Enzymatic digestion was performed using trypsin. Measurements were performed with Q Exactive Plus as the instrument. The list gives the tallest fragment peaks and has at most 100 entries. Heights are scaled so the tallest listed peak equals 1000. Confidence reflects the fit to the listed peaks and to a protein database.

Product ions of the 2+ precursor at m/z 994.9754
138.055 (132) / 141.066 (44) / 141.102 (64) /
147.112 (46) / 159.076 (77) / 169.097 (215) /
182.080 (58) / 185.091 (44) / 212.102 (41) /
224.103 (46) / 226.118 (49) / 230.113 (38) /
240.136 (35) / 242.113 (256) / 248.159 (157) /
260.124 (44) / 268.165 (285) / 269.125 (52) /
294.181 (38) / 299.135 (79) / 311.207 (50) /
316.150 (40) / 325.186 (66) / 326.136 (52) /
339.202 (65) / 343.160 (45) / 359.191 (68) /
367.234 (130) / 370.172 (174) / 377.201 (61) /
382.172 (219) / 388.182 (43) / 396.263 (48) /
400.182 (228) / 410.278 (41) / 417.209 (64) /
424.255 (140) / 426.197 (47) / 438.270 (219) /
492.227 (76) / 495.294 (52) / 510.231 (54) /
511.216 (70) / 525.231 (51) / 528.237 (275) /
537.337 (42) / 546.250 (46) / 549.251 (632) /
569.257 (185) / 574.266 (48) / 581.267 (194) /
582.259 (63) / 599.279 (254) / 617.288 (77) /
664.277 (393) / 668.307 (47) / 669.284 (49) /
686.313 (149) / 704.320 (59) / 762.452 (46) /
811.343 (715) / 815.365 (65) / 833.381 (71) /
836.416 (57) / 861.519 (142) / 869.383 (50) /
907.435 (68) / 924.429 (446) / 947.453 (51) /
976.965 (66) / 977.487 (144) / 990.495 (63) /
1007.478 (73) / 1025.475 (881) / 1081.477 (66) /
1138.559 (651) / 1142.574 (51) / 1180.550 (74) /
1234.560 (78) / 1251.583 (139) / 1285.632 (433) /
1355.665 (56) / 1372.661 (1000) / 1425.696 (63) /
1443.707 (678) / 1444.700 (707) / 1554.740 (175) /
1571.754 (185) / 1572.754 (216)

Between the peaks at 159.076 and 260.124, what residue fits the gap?
The two peaks differ by 101.048; this matches threonine (T), residue mass 101.048.

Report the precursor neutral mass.
1987.936 Da. Working: subtract the proton mass 1.00728 from the m/z, then multiply by 2.

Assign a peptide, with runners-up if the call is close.
GTTGTQASFLTLFDGDETK
How sure: confident, 99%

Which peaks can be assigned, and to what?
- b_2-H2O, 141.07
- y_1, 147.11
- b_2, 159.08
- internal TQ-H2O, 212.10
- internal TQ, 230.11
- b_3-H2O, 242.11
- y_2, 248.16
- b_3, 260.12
- b_4-H2O, 299.14
- y_3-H2O, 359.19
- y_3, 377.20
- internal TGTQ, 388.18
- b_5-H2O, 400.18
- y_4, 492.23
- b_6-H2O, 528.24
- b_6, 546.25
- y_5, 549.25
- b_7-H2O, 599.28
- b_7, 617.29
- y_6, 664.28
- b_8-H2O, 686.31
- b_8, 704.32
- y_7, 811.34
- b_9-H2O, 833.38
- y_17-NH3^2, 907.44
- y_8, 924.43
- b_10-NH3, 947.45
- y_9, 1025.48
- y_10, 1138.56
- y_11, 1285.63
- y_12, 1372.66
- y_13-H2O, 1425.70
- y_13, 1443.71
- y_13 13C, 1444.70
- y_14-NH3, 1554.74
- y_14, 1571.75
- y_14 13C, 1572.75